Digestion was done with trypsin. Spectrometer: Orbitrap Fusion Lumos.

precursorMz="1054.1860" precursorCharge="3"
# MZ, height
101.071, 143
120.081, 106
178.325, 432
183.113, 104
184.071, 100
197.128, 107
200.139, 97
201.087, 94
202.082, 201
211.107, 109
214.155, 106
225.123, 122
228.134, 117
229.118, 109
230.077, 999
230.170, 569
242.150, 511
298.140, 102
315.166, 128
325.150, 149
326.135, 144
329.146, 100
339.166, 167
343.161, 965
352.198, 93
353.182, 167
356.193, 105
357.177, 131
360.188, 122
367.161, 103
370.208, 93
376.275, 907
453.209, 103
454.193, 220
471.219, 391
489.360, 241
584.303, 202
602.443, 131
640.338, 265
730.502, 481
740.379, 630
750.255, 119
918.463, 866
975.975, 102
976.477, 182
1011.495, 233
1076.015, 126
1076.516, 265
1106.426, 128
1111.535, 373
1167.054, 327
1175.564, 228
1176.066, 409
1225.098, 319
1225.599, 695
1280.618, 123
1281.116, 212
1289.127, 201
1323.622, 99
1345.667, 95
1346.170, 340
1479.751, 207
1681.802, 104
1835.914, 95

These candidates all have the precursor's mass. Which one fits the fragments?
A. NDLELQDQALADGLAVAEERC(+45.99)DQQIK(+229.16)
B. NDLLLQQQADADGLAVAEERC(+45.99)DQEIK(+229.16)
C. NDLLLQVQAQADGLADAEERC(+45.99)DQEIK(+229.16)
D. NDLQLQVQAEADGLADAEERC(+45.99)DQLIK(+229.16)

D, i.e. NDLQLQVQAEADGLADAEERC(+45.99)DQLIK(+229.16). Ion matches (b and y): 5 for A, 8 for B, 6 for C and 22 for D.

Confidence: firm, 99%
Annotated peaks: immonium Q = 101.071; QV-28 internal = 200.139; AE internal = 201.087; a2 = 202.082; LQ-28 internal = 214.155; QV internal = 228.134; DL internal = 229.118; b2 = 230.077; whole tag = 230.170; LQ internal = 242.150; a3 = 315.166; b3-18 = 325.150; b3-17 = 326.135; QAE internal = 329.146; b3 = 343.161; QVQ internal = 356.193; DLQ internal = 357.177; QLQ internal = 370.208; y1 = 376.275; b4-18 = 453.209; b4-17 = 454.193; b4 = 471.219; y2 = 489.360; b5 = 584.303; y3 = 602.443; y8^2+ = 640.338; y4 = 730.502; y10^2+ = 740.379; y14^2+ = 918.463; y15^2+ = 975.975; y15^2+ M+1 = 976.477; y16^2+ = 1011.495; y17^2+ = 1076.015; y17^2+ M+1 = 1076.516; y18^2+ = 1111.535; y19-17^2+ = 1167.054; y19^2+ = 1175.564; y19^2+ M+1 = 1176.066; y20^2+ = 1225.098; y20^2+ M+1 = 1225.599; y21-17^2+ = 1280.618; y21-17^2+ M+1 = 1281.116; y21^2+ = 1289.127; y22^2+ = 1345.667; y10 = 1479.751; b16 = 1681.802; y14 = 1835.914